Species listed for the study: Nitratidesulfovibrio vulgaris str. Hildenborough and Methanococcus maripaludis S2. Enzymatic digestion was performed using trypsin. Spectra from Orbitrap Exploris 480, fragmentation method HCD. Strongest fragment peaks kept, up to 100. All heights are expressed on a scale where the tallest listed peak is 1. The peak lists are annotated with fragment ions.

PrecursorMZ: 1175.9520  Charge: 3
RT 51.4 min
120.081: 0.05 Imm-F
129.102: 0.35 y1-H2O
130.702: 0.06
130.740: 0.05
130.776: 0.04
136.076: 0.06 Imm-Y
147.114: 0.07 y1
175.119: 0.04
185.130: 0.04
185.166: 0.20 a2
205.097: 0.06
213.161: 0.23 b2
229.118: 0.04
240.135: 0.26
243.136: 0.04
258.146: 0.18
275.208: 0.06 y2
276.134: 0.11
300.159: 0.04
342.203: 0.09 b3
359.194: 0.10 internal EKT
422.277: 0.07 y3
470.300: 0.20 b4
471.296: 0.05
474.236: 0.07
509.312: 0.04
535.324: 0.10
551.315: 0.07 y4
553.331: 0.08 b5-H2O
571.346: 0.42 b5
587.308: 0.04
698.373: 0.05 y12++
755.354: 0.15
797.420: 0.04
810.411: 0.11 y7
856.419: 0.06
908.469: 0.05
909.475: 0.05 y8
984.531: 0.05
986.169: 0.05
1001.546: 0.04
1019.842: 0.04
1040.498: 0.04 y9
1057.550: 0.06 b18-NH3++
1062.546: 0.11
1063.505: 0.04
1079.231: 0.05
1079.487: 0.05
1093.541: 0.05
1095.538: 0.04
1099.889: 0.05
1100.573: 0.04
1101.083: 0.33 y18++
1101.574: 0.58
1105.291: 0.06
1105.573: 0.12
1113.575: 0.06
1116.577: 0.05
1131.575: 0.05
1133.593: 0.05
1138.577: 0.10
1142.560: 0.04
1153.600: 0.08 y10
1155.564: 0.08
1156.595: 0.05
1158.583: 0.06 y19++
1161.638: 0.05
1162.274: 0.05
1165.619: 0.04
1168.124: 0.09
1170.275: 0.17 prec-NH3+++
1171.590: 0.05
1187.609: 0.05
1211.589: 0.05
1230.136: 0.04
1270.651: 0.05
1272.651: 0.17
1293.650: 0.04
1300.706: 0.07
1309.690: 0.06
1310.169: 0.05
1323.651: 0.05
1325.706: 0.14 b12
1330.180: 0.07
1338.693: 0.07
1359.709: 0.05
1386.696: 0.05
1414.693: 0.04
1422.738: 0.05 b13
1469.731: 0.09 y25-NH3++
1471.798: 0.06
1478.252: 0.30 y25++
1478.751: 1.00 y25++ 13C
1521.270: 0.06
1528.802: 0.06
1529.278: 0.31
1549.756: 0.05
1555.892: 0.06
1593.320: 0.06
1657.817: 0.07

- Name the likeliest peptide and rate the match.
  IVEKTPSIDNLDPFYREILEIMVGSDEFKK (confidence 99%)

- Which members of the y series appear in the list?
  y1, y2, y3, y4, y7, y8, y9, y10, y12, y18, y19 and y25.

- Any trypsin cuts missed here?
  3 in total, after K4, R16 and K29.

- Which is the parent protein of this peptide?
  ATP/GTP-binding site motif A (P-loop):Small GTP-binding protein domain (MMP0901, Q6LYT6, Methanococcus maripaludis), residues 71 to 100.

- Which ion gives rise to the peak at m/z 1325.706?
  At m/z 1325.706 the ion is b12, which denotes the first 12 residues (IVEKTPSIDNLD), charge 1+.